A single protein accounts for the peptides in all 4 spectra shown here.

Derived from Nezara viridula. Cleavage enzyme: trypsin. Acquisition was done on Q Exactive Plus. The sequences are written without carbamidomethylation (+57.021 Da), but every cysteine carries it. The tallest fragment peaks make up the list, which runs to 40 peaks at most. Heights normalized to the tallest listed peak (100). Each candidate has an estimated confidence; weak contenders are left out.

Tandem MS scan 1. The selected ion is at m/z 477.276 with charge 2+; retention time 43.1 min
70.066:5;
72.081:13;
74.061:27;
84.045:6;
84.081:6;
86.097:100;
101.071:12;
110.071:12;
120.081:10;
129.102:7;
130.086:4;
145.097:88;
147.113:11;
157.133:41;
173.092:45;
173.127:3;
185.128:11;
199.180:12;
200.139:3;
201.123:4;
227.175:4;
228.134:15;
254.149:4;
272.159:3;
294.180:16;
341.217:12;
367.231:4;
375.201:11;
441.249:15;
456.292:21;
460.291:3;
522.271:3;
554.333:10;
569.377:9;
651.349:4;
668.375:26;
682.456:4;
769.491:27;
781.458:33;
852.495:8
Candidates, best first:
1. TAINLFFK: near certain
Fragment assignments: 74.061 (a1), 84.081 (imm(K-NH3)), 86.097 (imm(L/I)), 120.081 (imm(F)), 129.102 (y1-H2O), 130.086 (y1-NH3), 145.097 (a2), 147.113 (y1), 173.092 (b2), 200.139 (internal IN-CO), 228.134 (internal IN), 294.180 (y2), 341.217 (internal INL), 375.201 (internal NLF), 441.249 (y3), 522.271 (internal NLFF), 554.333 (y4), 651.349 (y5-NH3), 668.375 (y5), 781.458 (y6), 852.495 (y7)
Likely also present: AISLLPALR [z=2] - 185.128 (b2), 272.159 (b3), 456.292 (y4), 569.377 (y5), 682.456 (y6), 769.491 (y7)

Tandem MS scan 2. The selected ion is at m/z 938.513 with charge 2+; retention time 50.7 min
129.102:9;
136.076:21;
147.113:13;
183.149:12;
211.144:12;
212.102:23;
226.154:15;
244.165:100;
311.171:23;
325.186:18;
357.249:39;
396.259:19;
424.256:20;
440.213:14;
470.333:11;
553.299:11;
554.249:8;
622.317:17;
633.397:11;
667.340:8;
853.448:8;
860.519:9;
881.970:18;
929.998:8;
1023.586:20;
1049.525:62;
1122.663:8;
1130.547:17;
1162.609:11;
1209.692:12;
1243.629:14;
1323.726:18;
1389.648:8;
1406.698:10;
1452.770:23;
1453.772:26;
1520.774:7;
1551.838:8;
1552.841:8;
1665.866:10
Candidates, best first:
1. LPNVENSVYNLYILPK: near certain
Fragment assignments: 129.102 (y1-H2O), 136.076 (imm(Y)), 147.113 (y1), 183.149 (a2), 211.144 (b2), 212.102 (internal PN), 226.154 (y2-H2O), 244.165 (y2), 311.171 (internal PNV), 325.186 (b3), 357.249 (y3), 396.259 (a4), 424.256 (b4), 440.213 (internal PNVE), 470.333 (y4), 553.299 (b5), 633.397 (y5), 667.340 (b6), 853.448 (b8), 860.519 (y7), 881.970 (y15++), 929.998 (precursor-NH3++), 1023.586 (y8), 1122.663 (y9), 1130.547 (b10), 1209.692 (y10), 1243.629 (b11), 1323.726 (y11), 1406.698 (b12), 1452.770 (y12), 1453.772 (y12 13C), 1551.838 (y13), 1552.841 (y13 13C)

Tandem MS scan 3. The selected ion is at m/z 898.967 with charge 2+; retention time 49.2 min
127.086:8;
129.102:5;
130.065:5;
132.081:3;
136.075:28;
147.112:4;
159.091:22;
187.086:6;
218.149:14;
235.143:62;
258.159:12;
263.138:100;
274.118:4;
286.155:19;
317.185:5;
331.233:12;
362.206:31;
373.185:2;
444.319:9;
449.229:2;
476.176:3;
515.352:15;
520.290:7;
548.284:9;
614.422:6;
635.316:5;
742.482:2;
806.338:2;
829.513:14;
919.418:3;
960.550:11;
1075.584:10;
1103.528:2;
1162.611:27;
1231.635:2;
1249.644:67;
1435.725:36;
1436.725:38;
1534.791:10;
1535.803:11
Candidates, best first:
1. YVVWSSDMSQVALLAK: near certain
Fragment assignments: 129.102 (y1-H2O), 136.075 (imm(Y)), 147.112 (y1), 159.091 (imm(W)), 218.149 (y2), 235.143 (a2), 258.159 (internal VW-CO), 263.138 (b2), 274.118 (internal WS), 286.155 (internal VW), 331.233 (y3), 362.206 (b3), 373.185 (internal VWS), 444.319 (y4), 476.176 (internal WSSD), 515.352 (y5), 520.290 (a4), 548.284 (b4), 614.422 (y6), 635.316 (b5), 742.482 (y7), 829.513 (y8), 960.550 (y9), 1075.584 (y10), 1162.611 (y11), 1231.635 (y12-H2O), 1249.644 (y12), 1435.725 (y13), 1436.725 (y13 13C), 1534.791 (y14), 1535.803 (y14 13C)

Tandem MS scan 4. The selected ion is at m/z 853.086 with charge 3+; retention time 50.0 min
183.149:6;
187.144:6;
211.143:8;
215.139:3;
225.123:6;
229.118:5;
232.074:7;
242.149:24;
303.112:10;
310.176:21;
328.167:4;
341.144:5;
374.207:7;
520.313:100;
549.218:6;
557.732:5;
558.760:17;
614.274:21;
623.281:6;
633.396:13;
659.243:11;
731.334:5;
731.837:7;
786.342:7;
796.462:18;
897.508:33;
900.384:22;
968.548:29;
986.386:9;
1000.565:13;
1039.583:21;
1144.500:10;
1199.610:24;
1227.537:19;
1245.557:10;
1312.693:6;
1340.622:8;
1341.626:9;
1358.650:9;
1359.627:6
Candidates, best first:
1. LQYDEHNPFTICAATYIPIYK: near certain
Fragment assignments: 183.149 (internal IP-CO), 187.144 (internal TI-CO), 211.143 (internal IP), 215.139 (internal TI), 225.123 (b2-NH3), 232.074 (internal CA), 242.149 (b2), 303.112 (internal CAA), 310.176 (y2), 374.207 (internal YIP), 520.313 (y4), 614.274 (b10-H2O++), 623.281 (b10++), 633.396 (y5), 786.342 (b6), 796.462 (y6), 897.508 (y7), 900.384 (b7), 968.548 (y8), 1039.583 (y9), 1144.500 (b9), 1199.610 (y10), 1227.537 (b10-H2O), 1245.557 (b10), 1312.693 (y11), 1340.622 (b11-H2O), 1341.626 (b11-NH3), 1358.650 (b11)

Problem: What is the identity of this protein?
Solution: Coatomer subunit alpha (NEZAVI_LOCUS3146, A0A9P0H3A2).

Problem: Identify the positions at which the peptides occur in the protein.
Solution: LPNVENSVYNLYILPK (385-400), YVVWSSDMSQVALLAK (495-510), TAINLFFK (1094-1101), LQYDEHNPFTICAATYIPIYK (1145-1165).

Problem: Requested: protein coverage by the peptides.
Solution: The coverage comes to 61 of 1211 residues, or 5%.